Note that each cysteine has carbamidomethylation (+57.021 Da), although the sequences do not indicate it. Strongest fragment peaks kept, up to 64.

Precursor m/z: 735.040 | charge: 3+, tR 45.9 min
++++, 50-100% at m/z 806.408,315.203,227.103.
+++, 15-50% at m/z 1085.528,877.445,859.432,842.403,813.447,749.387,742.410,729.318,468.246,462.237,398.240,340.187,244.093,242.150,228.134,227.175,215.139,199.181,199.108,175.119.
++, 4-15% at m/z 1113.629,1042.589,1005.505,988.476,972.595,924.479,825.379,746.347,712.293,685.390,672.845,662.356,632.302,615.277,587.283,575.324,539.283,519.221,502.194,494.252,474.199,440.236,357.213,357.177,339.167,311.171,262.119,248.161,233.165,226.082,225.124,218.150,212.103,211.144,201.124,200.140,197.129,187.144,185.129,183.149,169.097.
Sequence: AGFNELNLPELQAGSSIM(ox)PAK (confident, 99%)
PTMs: oxidation on M18; Chemical formula: C96H155N25O32S; Calculated monoisotopic mass: 2202.0991 Da; Explained intensity: 77%; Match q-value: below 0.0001; Protein's organism: Aliivibrio salmonicida; Stretches of unproven order: A1-E5, P9-E10, A20-K21
Peak annotations: 169.10 int(PA) | 183.15 int(LP-CO) | 199.11 int(PE-CO) | 200.14 y2-H2O | 201.12 y2-NH3 | 211.14 int(LP) | 218.15 y2 | 226.08 int(NE-H2O) | 227.10 int(PE) | 228.13 int(LN) | 242.15 int(LQ) | 244.09 int(NE) | 262.12 int(FN) | 315.20 y3 | 339.17 int(NEL-H2O) | 340.19 int(LPE) | 357.18 int(NEL) | 398.24 y4-CH4SO | 462.24 y4 | 468.25 int(PELQ) | 494.25 y10-H2O(2+) | 502.19 b5-NH3 | 519.22 b5 | 539.28 int(PELQA) | 575.32 y5 | 615.28 b6-NH3 | 632.30 b6 | 662.36 y6 | 672.85 y13(2+) | 685.39 y7-CH4SO | 729.32 b7-NH3 | 742.41 y8-CH4SO | 746.35 b7 | 749.39 y7 | 806.41 y8 | 813.45 y9-CH4SO | 842.40 b8-NH3 | 859.43 b8 | 877.45 y9 | 988.48 y10-NH3 | 1005.51 y10 | 1085.53 b10

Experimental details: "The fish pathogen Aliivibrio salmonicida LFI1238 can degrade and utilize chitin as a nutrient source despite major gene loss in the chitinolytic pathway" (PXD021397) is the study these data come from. The material is from Aliivibrio salmonicida LFI1238. Cultures in minimal medium with 1% beta-chitin harvested at mid-exponential phase; supernatant, pellet and chitin-bound fractions; BugBuster lysis, TCA precipitation, short SDS-gel cleanup, in-gel trypsin digestion, C18 ZipTip; label-free LC-MS/MS on Q Exactive. Recorded for this sample: strain: LFI1238; medium: minimal medium with 1% beta-chitin as sole carbon source; time: mid-exponential phase. Enzyme used for proteolysis: trypsin. Spectra from Q Exactive, fragmentation method HCD.